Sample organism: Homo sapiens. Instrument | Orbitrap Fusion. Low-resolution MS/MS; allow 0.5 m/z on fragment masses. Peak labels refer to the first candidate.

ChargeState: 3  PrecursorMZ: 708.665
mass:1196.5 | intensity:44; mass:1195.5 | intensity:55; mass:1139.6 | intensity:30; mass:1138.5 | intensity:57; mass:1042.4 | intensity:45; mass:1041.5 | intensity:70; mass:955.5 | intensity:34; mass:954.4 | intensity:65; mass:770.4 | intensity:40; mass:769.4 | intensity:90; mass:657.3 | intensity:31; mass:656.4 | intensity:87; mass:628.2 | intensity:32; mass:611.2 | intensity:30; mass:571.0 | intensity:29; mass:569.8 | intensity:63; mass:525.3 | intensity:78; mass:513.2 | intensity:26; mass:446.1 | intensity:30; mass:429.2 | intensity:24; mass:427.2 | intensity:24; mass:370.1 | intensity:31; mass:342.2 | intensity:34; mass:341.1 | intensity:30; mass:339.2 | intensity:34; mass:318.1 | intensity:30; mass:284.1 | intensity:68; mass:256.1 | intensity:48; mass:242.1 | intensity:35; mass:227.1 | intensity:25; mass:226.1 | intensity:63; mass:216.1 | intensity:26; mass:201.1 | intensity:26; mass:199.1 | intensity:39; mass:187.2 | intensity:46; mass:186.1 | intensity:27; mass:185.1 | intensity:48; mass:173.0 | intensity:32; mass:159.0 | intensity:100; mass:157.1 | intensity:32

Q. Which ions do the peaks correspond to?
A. y2 at 226.1 | y3 at 339.2 | y5 at 525.3 | y6 at 656.4 | y7 at 769.4 | y9 at 954.4 | y10 at 1041.5 | y11 at 1138.5 | y11^2+ at 569.8 | y12 at 1195.5 | b2 at 201.1 | b3-H2O at 284.1 | b6-H2O at 628.2 | a2 at 173.0 | b5-H2O or y10-NH3^2+ at 513.2 | W immonium at 159.0 | y6 iso1 at 657.3 | y7 iso1 at 770.4 | y9 iso1 at 955.5 | y10 iso1 at 1042.4 | y11 iso1 at 1139.6 | y12 iso1 at 1196.5

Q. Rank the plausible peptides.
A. EATNDDPWGPSGQLMGEIAK[+8.0142] (confident, 99%)